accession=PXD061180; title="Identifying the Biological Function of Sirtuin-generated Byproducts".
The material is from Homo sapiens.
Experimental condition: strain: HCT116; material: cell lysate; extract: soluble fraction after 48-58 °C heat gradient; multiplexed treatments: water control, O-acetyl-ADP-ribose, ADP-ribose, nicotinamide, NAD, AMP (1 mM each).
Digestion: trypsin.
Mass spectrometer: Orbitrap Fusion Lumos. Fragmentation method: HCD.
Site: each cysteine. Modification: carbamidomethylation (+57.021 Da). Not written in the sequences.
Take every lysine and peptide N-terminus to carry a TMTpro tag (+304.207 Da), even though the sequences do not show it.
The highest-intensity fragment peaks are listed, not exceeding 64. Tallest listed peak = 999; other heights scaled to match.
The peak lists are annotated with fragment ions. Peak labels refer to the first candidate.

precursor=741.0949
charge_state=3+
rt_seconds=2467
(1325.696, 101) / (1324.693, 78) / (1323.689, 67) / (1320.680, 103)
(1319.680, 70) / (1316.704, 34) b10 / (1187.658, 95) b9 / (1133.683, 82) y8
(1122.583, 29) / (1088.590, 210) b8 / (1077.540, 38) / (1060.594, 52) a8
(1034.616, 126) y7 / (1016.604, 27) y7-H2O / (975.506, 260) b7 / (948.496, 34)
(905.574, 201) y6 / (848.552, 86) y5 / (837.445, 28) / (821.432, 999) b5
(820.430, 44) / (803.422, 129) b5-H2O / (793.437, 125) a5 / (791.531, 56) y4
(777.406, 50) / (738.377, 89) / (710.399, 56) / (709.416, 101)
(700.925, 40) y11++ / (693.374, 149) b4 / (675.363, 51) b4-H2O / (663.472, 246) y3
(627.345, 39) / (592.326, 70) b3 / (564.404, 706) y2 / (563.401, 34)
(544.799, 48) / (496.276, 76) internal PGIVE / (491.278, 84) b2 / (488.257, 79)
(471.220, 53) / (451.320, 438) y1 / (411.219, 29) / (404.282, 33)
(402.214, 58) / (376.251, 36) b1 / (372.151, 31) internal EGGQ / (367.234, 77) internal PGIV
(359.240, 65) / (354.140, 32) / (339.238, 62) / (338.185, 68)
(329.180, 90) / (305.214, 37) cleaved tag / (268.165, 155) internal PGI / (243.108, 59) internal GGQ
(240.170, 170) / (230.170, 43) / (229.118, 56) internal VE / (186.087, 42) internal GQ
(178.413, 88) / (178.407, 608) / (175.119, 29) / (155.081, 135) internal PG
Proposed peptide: AN[Deamidated]TTQPGIVEGGQVLK
Confidence: 99%
Mods: deamidation on N2; Calculated monoisotopic mass: 2220.2611 Da; Precursor error: +0.8 ppm; Protein's organism: Homo sapiens; Order not fixed by the main ion series: P6-G7